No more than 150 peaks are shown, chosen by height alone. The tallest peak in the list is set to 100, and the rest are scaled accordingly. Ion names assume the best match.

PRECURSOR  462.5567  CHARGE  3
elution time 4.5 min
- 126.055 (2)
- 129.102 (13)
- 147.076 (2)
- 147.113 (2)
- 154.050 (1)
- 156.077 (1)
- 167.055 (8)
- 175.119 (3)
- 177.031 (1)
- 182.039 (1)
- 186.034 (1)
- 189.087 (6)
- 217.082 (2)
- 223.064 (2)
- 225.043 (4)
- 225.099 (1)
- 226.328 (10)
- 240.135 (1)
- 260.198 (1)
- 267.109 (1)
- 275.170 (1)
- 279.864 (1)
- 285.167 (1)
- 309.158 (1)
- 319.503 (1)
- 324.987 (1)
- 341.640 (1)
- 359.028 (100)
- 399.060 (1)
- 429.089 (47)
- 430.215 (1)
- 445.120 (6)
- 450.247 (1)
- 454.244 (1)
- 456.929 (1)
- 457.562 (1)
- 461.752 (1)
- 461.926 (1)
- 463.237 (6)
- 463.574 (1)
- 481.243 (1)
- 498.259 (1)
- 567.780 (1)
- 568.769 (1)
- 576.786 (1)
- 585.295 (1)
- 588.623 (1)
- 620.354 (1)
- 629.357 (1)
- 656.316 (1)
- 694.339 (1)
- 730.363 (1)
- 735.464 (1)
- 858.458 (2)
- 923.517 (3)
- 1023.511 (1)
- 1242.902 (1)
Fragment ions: 147.08 -> y1; 275.17 -> y2; 730.36 -> y6; 858.46 -> y7; 498.26 -> y8^2; 585.30 -> y10^2; 217.08 -> b2; 656.32 -> y5-17; 576.79 -> y10-17^2; 189.09 -> a2
ID: SESSHKGFHNKQ [90%]
Mods: none | Chemical formula: C58H88N20O20 | Explained intensity: 7% | Bond coverage: 6 of 11 | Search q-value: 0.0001 | Precursor neutral mass: 1384.648 Da | Order taken from the database: S1-E2, G7-N10

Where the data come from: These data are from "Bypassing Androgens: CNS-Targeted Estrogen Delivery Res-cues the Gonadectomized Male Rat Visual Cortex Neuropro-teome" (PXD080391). Organism of origin: Rattus norvegicus. Visual cortex homogenized in 8 M urea, reduced, alkylated, trypsin digested, C18 cleanup; nanoLC on PepMap Neo C18 with Orbitrap Exploris 480, positive mode, DDA (90 min gradient) and DIA (60 min, variable 8 m/z windows). Conditions of this sample: strain: Brown Norway; material: visual cortex. The peptides come from proteins digested with trypsin. Acquisition instrument: Orbitrap Exploris 480.